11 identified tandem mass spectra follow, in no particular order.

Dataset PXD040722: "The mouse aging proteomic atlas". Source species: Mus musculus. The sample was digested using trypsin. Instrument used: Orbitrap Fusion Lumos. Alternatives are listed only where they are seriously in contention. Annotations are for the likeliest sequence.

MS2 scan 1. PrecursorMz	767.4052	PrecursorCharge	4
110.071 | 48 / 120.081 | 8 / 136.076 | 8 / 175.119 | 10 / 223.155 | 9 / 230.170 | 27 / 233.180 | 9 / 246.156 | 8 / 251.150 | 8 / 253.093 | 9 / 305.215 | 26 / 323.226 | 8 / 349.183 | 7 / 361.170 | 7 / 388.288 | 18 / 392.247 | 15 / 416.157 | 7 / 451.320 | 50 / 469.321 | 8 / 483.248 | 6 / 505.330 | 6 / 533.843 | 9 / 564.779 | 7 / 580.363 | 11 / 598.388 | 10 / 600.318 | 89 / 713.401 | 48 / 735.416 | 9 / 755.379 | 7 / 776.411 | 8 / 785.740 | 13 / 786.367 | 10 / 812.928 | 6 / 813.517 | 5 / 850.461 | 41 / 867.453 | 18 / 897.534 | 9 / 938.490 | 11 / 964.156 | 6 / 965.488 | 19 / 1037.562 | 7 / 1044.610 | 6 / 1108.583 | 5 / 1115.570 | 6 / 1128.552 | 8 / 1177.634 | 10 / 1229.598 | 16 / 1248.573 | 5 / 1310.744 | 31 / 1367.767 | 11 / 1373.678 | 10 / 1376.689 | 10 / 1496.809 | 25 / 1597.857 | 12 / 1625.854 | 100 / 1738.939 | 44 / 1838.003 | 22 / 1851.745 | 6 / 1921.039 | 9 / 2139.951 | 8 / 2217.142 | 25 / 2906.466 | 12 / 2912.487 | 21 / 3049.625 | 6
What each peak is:
- y(1), 451.320
- y(2), 600.318
- y(3), 713.401
- y(4), 850.461
- y(5), 965.488
- y(5)^2+, 483.248
- y(6), 1128.552
- y(6)^2+, 564.779
- y(7), 1229.598
- b(1), 392.247
- b(2), 505.330
- b(3)^2+, 469.321
- b(4)^2+, 533.843
- b(6), 1310.744
- b(7), 1367.767
- b(8), 1496.809
- b(9), 1625.854
- b(10), 1738.939
- b(11), 1838.003
- b(14), 2217.142
- b(12)-H2O, 1921.039
- a(9), 1597.857
- int HL-CO, 223.155
- int HL, 251.150
- int DH, 253.093
- int YDH, 416.157
- immonium H, 110.071
- immonium Y, 136.076
- cleaved tag, 305.215
Likeliest peptide: [+304.2071]-SLK[+304.2071]EEDGEEIVTYDHLC[+45.9877]K[+304.2071]
Match probability: 90%

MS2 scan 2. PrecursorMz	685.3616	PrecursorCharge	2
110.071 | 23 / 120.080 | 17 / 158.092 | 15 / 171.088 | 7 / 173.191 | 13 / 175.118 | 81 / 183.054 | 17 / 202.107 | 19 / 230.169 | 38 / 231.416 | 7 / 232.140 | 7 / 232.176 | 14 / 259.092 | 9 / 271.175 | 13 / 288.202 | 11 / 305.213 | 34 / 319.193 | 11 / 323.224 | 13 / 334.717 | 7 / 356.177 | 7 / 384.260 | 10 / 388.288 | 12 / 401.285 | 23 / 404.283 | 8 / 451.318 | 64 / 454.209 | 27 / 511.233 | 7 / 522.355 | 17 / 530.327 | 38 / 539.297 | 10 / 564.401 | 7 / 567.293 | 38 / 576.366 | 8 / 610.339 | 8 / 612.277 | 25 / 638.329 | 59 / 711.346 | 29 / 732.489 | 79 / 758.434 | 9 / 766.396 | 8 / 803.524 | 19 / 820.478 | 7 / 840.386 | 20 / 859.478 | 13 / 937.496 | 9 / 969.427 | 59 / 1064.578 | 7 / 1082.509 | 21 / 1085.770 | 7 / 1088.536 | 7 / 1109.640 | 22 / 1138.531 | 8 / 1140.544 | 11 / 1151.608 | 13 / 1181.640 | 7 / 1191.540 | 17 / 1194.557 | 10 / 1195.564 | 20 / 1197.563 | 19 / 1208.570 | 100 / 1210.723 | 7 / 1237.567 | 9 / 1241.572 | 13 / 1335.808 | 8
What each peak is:
- y(1), 175.118
- y(2), 288.202
- y(3), 401.285
- y(4), 530.327
- y(6), 758.434
- y(7), 859.478
- b(2), 511.233
- b(3), 612.277
- b(4), 711.346
- b(5), 840.386
- b(6), 969.427
- b(7), 1082.509
- y(1)-NH3, 158.092
- y(2)-NH3, 271.175
- y(3)-NH3, 384.260
- cleaved tag, 305.213
Likeliest peptide: [+304.2071]-GC[+45.9877]TVEELLR
Match probability: 90%

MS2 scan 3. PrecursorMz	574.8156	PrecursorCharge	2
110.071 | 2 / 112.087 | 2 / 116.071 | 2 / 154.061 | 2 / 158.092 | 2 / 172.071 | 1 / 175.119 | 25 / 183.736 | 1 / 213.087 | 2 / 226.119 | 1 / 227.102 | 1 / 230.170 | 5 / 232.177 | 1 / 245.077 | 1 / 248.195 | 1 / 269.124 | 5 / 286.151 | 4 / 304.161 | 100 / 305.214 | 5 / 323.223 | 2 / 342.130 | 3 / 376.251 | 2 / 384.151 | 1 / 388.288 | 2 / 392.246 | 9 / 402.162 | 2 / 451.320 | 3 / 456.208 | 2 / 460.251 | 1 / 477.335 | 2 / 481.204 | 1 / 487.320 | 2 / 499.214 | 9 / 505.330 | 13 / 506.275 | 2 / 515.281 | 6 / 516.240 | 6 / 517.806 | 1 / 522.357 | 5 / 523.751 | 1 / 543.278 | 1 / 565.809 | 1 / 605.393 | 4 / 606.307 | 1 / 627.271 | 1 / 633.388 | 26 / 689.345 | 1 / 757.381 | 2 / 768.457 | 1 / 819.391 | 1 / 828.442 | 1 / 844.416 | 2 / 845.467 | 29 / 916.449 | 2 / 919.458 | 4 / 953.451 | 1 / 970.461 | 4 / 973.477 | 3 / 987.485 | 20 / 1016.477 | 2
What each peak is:
- y(1), 175.119
- y(2), 304.161
- y(4), 516.240
- y(6), 757.381
- b(1), 392.246
- b(2), 505.330
- b(3), 633.388
- b(5), 845.467
- y(1)-NH3, 158.092
- y(2)-H2O, 286.151
- y(3)-NH3, 402.162
- y(4)-NH3, 499.214
- y(5)-NH3, 627.271
- b(2)-H2O, 487.320
- b(5)-NH3, 828.442
- a(2), 477.335
- a(3), 605.393
- p-H2O^2+, 565.809
- int PD, 213.087
- int QP, 226.119
- int DE, 245.077
- int PDE, 342.130
- immonium R-NH3, 112.087
- cleaved tag, 305.214
Likeliest peptide: [TMTpro]-SLQPDER
Match probability: 95%

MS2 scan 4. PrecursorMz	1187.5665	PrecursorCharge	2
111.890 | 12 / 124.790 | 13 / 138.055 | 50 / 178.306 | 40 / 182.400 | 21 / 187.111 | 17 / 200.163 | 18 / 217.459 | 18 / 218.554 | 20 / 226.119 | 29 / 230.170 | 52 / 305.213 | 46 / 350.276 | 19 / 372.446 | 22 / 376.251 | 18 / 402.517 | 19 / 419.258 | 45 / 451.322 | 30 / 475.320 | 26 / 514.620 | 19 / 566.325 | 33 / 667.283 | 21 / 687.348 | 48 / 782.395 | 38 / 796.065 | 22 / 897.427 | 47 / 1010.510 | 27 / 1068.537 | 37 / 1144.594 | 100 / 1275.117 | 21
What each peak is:
- y(1), 451.322
- y(3), 687.348
- b(1), 419.258
- b(2), 566.325
- b(4), 782.395
- b(5), 897.427
- b(6), 1010.510
- cleaved tag, 305.213
Likeliest peptide: [+304.2071]-NFTDDLGLSM[+15.9949]TGDSC[+45.9877]K[+304.2071]
Match probability: 90%

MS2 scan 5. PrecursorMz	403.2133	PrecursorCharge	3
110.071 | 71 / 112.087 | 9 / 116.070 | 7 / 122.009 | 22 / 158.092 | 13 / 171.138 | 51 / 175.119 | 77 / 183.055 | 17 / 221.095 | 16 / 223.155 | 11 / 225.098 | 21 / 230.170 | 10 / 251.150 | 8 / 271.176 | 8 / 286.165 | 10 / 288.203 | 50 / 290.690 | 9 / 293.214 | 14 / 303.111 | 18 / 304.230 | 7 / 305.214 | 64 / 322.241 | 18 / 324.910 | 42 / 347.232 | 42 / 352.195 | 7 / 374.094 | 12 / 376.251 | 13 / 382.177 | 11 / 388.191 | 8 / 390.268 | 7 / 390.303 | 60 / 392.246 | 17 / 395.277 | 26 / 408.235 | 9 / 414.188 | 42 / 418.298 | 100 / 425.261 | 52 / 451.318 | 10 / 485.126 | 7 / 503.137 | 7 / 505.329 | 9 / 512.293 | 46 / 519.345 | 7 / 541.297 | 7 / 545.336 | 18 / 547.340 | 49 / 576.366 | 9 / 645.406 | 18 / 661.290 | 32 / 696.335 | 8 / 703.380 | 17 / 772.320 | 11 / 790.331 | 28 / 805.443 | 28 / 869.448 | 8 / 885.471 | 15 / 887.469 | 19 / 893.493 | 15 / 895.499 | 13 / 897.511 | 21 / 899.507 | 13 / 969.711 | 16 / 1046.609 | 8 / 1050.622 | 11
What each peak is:
- y(1), 175.119
- y(2), 288.203
- y(3), 425.261
- y(4), 512.293
- y(5), 661.290
- y(6), 790.331
- b(1), 418.298
- b(2), 547.340
- b(3), 696.335
- y(1)-NH3, 158.092
- y(2)-NH3, 271.176
- y(3)-NH3, 408.235
- y(6)-H2O, 772.320
- a(1), 390.303
- a(2), 519.345
- int HI-CO, 223.155
- int SH, 225.098
- int HI, 251.150
- int C[+45.9877]SH, 374.094
- int EC[+45.9877]SH, 503.137
- immonium H, 110.071
- immonium R-NH3, 112.087
- cleaved tag, 305.214
Likeliest peptide: [+304.2071]-IEC[+45.9877]SHIR
Match probability: 90%

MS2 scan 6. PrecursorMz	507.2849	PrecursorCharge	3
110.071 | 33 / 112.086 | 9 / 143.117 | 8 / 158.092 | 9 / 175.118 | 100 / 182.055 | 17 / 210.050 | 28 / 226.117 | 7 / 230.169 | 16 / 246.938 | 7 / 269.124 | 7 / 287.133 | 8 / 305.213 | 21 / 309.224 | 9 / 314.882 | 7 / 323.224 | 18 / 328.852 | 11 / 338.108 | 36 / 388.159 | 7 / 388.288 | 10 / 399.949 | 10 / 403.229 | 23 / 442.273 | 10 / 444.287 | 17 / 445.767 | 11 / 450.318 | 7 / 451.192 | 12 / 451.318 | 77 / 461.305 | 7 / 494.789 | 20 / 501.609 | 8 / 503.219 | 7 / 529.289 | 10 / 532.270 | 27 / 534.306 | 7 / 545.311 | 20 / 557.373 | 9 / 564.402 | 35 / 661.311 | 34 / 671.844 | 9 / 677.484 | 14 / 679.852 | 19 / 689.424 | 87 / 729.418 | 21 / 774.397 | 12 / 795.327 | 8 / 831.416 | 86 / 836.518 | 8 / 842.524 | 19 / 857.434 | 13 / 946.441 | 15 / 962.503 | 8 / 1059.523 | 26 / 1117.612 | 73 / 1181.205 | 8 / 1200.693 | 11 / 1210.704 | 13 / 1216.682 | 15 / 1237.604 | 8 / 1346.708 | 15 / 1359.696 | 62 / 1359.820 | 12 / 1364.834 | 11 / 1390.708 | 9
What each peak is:
- y(1), 175.118
- y(3), 403.229
- y(4), 532.270
- y(5), 661.311
- y(6), 774.397
- y(7), 831.416
- y(8), 946.441
- y(9), 1059.523
- b(3), 689.424
- b(6)^2+, 494.789
- b(7), 1117.612
- b(8), 1216.682
- y(1)-NH3, 158.092
- y(2)-NH3, 287.133
- b(2)-NH3, 557.373
- b(4)-NH3, 729.418
- p-NH3^3+, 501.609
- immonium R-NH3, 112.086
- cleaved tag, 305.213
Likeliest peptide: [TMTpro]-RLDGIEEVER
Match probability: 99%

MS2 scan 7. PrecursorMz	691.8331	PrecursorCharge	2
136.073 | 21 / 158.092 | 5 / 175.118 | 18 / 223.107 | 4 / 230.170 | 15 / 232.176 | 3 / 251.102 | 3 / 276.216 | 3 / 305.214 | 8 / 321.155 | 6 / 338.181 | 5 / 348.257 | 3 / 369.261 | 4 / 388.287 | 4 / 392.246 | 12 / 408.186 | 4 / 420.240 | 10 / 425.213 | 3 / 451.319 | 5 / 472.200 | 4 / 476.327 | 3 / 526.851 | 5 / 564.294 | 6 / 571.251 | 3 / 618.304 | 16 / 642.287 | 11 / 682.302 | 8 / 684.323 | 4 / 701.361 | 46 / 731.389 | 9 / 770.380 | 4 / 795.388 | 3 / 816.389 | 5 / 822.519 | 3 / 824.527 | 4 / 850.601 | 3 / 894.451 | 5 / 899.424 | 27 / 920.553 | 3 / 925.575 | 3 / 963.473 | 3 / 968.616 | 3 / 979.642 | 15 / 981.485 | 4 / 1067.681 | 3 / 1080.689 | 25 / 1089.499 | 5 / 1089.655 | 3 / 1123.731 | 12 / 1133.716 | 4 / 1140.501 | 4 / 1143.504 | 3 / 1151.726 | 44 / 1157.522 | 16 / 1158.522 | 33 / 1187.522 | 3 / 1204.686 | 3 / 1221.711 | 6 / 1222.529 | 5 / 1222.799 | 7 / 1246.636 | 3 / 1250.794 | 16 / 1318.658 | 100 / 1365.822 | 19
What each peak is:
- y(1), 175.118
- y(2), 338.181
- y(3), 425.213
- y(5), 701.361
- y(6), 816.389
- b(1), 420.240
- b(3), 682.302
- b(4), 795.388
- y(1)-NH3, 158.092
- y(2)-NH3, 321.155
- y(3)-NH3, 408.186
- y(4)-NH3, 571.251
- y(7)-CH4SO, 899.424
- b(3)-CH4SO, 618.304
- b(4)-CH4SO, 731.389
- b(5)-CH4SO, 894.451
- b(6)-CH4SO, 981.485
- a(1), 392.246
- immonium Y, 136.073
- cleaved tag, 305.214
Likeliest peptide: [TMTpro]-DM[Oxidation]DLYSYR
Match probability: 99%

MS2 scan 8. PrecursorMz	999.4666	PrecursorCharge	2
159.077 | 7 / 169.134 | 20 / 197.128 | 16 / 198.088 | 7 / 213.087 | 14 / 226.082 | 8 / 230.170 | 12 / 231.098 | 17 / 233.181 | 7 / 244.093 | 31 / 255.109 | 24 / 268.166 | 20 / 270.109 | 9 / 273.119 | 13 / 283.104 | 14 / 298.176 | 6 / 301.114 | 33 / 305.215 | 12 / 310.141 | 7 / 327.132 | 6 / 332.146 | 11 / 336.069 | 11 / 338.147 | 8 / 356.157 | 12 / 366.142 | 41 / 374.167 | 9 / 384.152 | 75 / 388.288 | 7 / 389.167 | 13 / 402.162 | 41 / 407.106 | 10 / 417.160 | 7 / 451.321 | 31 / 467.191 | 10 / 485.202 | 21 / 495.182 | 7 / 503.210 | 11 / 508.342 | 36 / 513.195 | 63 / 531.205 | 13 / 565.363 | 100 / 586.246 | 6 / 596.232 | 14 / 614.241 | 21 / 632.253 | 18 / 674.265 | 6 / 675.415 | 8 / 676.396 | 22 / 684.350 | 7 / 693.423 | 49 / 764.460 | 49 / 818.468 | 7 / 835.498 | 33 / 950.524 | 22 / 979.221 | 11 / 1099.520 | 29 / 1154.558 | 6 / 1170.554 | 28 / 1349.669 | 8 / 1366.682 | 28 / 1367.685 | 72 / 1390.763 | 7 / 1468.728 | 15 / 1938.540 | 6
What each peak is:
- y(1), 451.321
- y(2), 508.342
- y(3), 565.363
- y(4), 693.423
- y(5), 764.460
- y(6), 835.498
- y(7), 950.524
- y(8), 1099.520
- y(9), 1170.554
- y(11), 1366.682
- b(3), 244.093
- b(4), 301.114
- b(5), 402.162
- b(6), 531.205
- b(7), 632.253
- y(4)-H2O, 675.415
- y(4)-NH3, 676.396
- y(6)-NH3, 818.468
- b(3)-H2O, 226.082
- b(4)-H2O, 283.104
- b(5)-H2O, 384.152
- b(6)-H2O, 513.195
- b(7)-H2O, 614.241
- a(2), 159.077
- a(4), 273.119
- a(5), 374.167
- a(6), 503.210
- int PV-CO, 169.134
- int PV, 197.128
- int TE-H2O, 213.087
- int TE, 231.098
- int PVA, 268.166
- int TPV, 298.176
- int TET, 332.146
- int AC[+45.9877]D, 336.069
- int GTET, 389.167
- int AC[+45.9877]DA, 407.106
- int PVAC[+45.9877], 417.160
- cleaved tag, 305.215
Likeliest peptide: [+42.0106]-SGGGTETPVAC[+45.9877]DAAQGGK[+304.2071]
Match probability: 90%

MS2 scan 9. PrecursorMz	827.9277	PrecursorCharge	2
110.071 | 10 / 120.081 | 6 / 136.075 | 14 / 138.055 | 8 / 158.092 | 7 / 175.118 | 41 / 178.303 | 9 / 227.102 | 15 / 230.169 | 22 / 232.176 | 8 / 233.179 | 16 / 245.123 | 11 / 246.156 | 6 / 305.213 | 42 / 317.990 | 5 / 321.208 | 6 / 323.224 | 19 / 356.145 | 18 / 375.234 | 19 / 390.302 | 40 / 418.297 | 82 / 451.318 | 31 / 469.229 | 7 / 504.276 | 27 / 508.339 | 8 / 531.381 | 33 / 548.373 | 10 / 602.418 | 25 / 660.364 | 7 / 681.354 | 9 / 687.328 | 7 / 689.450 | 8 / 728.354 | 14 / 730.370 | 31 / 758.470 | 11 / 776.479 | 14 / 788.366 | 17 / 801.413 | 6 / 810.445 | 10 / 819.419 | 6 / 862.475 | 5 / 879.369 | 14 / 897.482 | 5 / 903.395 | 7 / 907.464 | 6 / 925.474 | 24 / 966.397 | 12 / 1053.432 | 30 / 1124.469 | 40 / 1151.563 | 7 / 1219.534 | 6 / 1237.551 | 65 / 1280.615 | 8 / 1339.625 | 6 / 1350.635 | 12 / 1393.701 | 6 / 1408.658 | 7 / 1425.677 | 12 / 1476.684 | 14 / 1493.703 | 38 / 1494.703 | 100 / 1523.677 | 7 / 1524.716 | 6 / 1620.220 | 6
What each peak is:
- y(1), 175.118
- y(3), 375.234
- y(4), 504.276
- y(6), 730.370
- y(7), 879.369
- y(8), 966.397
- y(9), 1053.432
- y(10), 1124.469
- y(11), 1237.551
- b(1), 418.297
- b(2), 531.381
- b(3), 602.418
- b(4), 689.450
- b(5), 776.479
- b(6), 925.474
- b(8), 1151.563
- b(9), 1280.615
- b(10), 1393.701
- y(1)-NH3, 158.092
- y(2)-NH3, 245.123
- y(11)-H2O, 1219.534
- b(5)-H2O, 758.470
- b(6)-H2O, 907.464
- a(1), 390.302
- a(6), 897.482
- int PE, 227.102
- int PEE, 356.145
- int PEEL, 469.229
- cleaved tag, 305.213
Likeliest peptide: [+304.2071]-LLASSC[+45.9877]PEELSR
Match probability: 90%

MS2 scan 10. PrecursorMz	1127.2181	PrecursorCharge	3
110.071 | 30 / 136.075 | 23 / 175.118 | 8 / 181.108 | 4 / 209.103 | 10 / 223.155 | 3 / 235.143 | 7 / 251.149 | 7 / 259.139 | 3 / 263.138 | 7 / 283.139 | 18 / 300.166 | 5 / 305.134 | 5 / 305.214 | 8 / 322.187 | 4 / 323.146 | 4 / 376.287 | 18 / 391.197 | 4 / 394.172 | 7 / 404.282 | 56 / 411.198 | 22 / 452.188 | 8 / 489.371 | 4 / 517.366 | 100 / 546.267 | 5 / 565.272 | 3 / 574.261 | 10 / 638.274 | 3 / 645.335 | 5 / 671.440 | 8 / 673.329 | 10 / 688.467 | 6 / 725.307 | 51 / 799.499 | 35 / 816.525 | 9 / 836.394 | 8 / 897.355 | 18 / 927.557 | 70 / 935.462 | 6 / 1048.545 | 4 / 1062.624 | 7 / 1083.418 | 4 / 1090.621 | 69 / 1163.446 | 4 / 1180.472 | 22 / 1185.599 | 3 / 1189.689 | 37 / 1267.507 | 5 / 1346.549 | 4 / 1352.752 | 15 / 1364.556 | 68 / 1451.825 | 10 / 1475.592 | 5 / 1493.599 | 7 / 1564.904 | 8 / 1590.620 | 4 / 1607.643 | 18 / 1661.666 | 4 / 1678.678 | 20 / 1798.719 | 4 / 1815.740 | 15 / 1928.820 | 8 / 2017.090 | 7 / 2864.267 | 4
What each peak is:
- y(1), 175.118
- y(5), 638.274
- y(6), 725.307
- y(8), 897.355
- y(10), 1083.418
- y(11), 1180.472
- y(12), 1267.507
- y(13), 1364.556
- y(14), 1493.599
- y(15), 1607.643
- y(16), 1678.678
- y(17), 1815.740
- y(18), 1928.820
- b(1), 404.282
- b(2), 517.366
- b(4), 671.440
- b(5), 799.499
- b(6), 927.557
- b(7), 1090.621
- b(8), 1189.689
- b(9), 1352.752
- b(10), 1451.825
- b(11), 1564.904
- y(2)-NH3, 259.139
- y(11)-NH3, 1163.446
- y(13)-H2O, 1346.549
- y(14)-H2O, 1475.592
- y(15)-NH3, 1590.620
- y(16)-NH3, 1661.666
- y(17)-NH3, 1798.719
- a(1), 376.287
- a(2), 489.371
- a(7), 1062.624
- int HA-CO, 181.108
- int HA, 209.103
- int LH-CO, 223.155
- int YV-CO, 235.143
- int LH, 251.149
- int YV, 263.138
- int PGQ, 283.139
- int LHA, 322.187
- int HAN, 323.146
- int QYV, 391.197
- int PGQQ, 411.198
- int HANE, 452.188
- int PGQQY, 574.261
- int PGQQYV, 673.329
- immonium H, 110.071
- immonium Y, 136.075
- cleaved tag, 305.214
Likeliest peptide: [+304.2071]-VLPGQQYVYVLHANEPSPGEGDSNC[+45.9877]VTR
Match probability: 90%

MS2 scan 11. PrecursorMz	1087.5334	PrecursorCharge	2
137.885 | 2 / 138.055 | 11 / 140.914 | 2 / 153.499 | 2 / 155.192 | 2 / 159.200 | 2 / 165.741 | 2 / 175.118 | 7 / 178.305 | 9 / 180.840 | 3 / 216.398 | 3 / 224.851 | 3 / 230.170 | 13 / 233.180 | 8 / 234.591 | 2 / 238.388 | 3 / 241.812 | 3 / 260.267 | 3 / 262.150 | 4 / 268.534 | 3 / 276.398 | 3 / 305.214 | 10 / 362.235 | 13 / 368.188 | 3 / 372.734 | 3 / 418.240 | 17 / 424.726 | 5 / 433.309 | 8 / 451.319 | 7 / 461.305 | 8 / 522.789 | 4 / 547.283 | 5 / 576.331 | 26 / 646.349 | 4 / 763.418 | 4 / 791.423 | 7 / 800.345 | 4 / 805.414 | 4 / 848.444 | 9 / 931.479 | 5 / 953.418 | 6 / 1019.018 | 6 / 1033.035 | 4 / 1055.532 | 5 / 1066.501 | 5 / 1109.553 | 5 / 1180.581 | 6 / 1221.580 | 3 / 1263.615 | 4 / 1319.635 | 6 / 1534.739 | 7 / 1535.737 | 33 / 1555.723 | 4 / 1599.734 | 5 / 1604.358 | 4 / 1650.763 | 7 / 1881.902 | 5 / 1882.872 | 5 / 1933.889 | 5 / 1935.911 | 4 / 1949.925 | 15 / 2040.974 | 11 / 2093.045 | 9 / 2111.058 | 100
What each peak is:
- y(1), 175.118
- y(2), 262.150
- y(4), 418.240
- y(5), 547.283
- y(6), 646.349
- y(9), 953.418
- y(10), 1066.501
- b(1), 362.235
- b(2), 461.305
- b(3), 576.331
- b(5), 791.423
- b(6), 848.444
- y(13)-CH4SO, 1319.635
- y(15)-CH4SO, 1534.739
- b(7)-CH4SO, 931.479
- a(2), 433.309
- p-CH4SO^2+, 1055.532
- cleaved tag, 305.214
Likeliest peptide: [+304.2071]-GVDSQGM[+15.9949]LLC[+45.9877]ASVEGVSR
Match probability: 90%